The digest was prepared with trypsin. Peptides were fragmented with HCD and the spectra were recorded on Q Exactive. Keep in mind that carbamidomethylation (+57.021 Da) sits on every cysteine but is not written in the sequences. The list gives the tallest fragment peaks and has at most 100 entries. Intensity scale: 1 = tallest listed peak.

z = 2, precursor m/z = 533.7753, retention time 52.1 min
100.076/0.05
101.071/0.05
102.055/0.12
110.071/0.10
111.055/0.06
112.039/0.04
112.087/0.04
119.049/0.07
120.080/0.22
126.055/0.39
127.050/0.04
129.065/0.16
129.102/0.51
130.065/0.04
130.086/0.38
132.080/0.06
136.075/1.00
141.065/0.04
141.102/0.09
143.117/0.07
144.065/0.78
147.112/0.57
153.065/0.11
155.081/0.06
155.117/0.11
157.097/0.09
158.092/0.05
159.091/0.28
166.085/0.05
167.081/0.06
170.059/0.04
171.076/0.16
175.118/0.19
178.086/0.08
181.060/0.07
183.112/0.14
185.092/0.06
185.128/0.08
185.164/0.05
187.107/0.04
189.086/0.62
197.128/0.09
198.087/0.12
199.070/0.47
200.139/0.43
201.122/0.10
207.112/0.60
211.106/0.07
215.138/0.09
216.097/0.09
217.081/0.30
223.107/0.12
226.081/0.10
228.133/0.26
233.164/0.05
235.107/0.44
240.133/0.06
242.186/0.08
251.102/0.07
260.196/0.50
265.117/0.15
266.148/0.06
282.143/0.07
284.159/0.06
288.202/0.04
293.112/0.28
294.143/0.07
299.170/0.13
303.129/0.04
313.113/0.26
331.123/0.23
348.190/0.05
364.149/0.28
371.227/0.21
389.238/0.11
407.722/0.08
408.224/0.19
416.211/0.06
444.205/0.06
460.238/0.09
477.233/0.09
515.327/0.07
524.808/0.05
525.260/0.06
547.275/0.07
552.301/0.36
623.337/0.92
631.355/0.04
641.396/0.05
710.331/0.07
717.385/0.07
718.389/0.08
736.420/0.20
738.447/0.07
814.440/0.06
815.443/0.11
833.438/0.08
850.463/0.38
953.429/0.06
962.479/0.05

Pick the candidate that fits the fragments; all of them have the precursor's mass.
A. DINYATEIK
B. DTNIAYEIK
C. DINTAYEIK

It's B: DTNIAYEIK. b and y ions with a match: 3 for A, 10 for B and 6 for C.

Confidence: firm, 99%
Assignments: 102.055: immonium E, 129.102: y1-H2O, 130.086: y1-NH3, 136.075: immonium Y, 147.112: y1, 185.128: IA internal, 189.086: a2, 198.087: TN-H2O internal, 199.070: b2-H2O, 200.139: NI-CO internal, 207.112: AY-CO internal, 216.097: TN internal, 217.081: b2, 228.133: NI internal, 235.107: AY internal, 242.186: y2-H2O, 260.196: y2, 265.117: YE-CO internal, 293.112: YE internal, 299.170: NIA internal, 303.129: a3, 313.113: b3-H2O, 331.123: b3, 348.190: IAY internal, 364.149: AYE internal, 371.227: y3-H2O, 389.238: y3, 416.211: a4, 444.205: b4, 477.233: IAYE internal, 525.260: p-NH3^2, 552.301: y4, 623.337: y5, 736.420: y6, 833.438: y7-NH3, 850.463: y7